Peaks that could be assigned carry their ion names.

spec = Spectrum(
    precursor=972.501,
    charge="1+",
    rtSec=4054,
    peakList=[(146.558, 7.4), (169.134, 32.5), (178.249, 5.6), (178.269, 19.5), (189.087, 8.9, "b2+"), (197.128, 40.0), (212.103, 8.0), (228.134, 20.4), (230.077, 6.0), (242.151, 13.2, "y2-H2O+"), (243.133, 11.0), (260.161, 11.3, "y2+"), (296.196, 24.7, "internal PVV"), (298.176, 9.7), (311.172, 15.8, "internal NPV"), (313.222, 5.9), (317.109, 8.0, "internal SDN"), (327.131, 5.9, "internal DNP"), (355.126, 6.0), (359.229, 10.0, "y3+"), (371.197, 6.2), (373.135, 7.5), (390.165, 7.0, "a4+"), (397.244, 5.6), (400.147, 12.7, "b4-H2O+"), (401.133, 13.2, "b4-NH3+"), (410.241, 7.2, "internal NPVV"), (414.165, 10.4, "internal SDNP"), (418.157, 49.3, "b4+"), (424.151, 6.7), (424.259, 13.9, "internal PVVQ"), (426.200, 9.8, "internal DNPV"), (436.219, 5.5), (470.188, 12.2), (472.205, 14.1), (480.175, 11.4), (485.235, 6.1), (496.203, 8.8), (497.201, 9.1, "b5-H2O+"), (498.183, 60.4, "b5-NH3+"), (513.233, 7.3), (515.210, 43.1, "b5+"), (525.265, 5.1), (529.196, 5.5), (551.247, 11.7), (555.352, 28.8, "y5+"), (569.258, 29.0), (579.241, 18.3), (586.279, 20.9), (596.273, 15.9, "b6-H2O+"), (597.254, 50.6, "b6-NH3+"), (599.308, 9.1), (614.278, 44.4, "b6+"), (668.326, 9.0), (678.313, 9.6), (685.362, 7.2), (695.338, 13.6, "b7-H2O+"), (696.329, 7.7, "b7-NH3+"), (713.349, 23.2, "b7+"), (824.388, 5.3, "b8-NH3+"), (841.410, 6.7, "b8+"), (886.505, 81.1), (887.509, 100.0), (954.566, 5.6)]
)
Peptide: TSDNPVVQL
Est. probability: 0.99
Other candidates: none found
Elemental formula: C41H69N11O16
Monoisotopic mass: 971.4924 Da
Matched intensity: 48%
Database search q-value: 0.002
From protein: Importin subunit alpha-4 (KPNA3, O00505)
Taxon: Homo sapiens
Measured neutral mass: 971.494 Da
Order not fixed by the main ion series: T1-S2, D3-N4

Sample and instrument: Organism: Homo sapiens. The sample: clinical group: acute myeloid leukemia; extract: HLA-bound peptides (immunoprecipitation). No enzymatic digestion preceded the measurement of these peptides. MS/MS fragmentation: HCD.